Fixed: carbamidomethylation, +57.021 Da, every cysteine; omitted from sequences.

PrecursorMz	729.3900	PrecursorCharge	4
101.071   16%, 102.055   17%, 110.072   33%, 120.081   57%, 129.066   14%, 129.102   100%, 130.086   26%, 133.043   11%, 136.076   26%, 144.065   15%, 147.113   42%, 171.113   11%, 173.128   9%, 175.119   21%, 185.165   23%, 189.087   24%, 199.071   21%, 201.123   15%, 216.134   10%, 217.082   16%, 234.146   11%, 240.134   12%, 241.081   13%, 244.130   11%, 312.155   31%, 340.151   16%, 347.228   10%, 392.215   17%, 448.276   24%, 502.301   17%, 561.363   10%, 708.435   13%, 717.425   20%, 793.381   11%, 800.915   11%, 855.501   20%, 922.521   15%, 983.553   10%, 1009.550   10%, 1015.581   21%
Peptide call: SGVEKDLDEVLQTHSVFVNVSKGQVAK selected as M+1
Estimated probability: 60%
Fragment annotation:
101.071   16% "Imm-Q", 102.055   17% "Imm-E", 110.072   33% "Imm-H", 120.081   57% "Imm-F", 129.066   14% "unassigned", 129.102   100% "y1-H2O", 130.086   26% "y1-NH3", 133.043   11% "unassigned", 136.076   26% "unassigned", 144.065   15% "unassigned", 147.113   42% "y1", 171.113   11% "unassigned", 173.128   9% "unassigned", 175.119   21% "unassigned", 185.165   23% "unassigned", 189.087   24% "unassigned", 199.071   21% "unassigned", 201.123   15% "y2-NH3", 216.134   10% "a3", 217.082   16% "unassigned", 234.146   11% "unassigned", 240.134   12% "unassigned", 241.081   13% "unassigned", 244.130   11% "b3", 312.155   31% "unassigned", 340.151   16% "unassigned", 347.228   10% "unassigned", 392.215   17% "unassigned", 448.276   24% "unassigned", 502.301   17% "y5", 561.363   10% "unassigned", 708.435   13% "unassigned", 717.425   20% "y7", 793.381   11% "unassigned", 800.915   11% "unassigned", 855.501   20% "unassigned", 922.521   15% "unassigned", 983.553   10% "unassigned", 1009.550   10% "unassigned", 1015.581   21% "unassigned"

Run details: This sample is of Homo sapiens origin. The sample: material: peripheral blood mononuclear cells; treatment: inflammatory stimulation; extract: nuclear proteins; method: Q Exactive LC-MS/MS. Digestion protease: trypsin. Frag. method: HCD.